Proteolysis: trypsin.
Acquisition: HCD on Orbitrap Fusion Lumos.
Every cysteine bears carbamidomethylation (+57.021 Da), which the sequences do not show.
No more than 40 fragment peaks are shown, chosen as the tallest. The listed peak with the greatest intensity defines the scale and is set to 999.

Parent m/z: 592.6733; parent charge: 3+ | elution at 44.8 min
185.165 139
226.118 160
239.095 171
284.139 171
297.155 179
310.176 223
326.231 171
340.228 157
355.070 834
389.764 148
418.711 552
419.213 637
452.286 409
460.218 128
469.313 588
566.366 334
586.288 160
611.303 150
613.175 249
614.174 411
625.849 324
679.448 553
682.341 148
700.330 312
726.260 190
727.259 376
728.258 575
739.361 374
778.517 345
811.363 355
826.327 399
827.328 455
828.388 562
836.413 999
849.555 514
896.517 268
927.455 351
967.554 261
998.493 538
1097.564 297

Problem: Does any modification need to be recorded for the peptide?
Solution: No, there is none to report.

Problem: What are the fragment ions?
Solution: 310.176 (y2); 586.288 (y4); 700.330 (y5); 828.388 (y6); 927.455 (y7); 998.493 (y8); 1097.564 (y9); 469.313 (b4); 566.366 (b5); 679.448 (b6); 340.228 (b6++); 778.517 (b7); 389.764 (b7++); 849.555 (b8); 811.363 (y6-NH3); 452.286 (b4-NH3)

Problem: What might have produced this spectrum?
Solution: KLLNPLVAVQNFEYK (99%)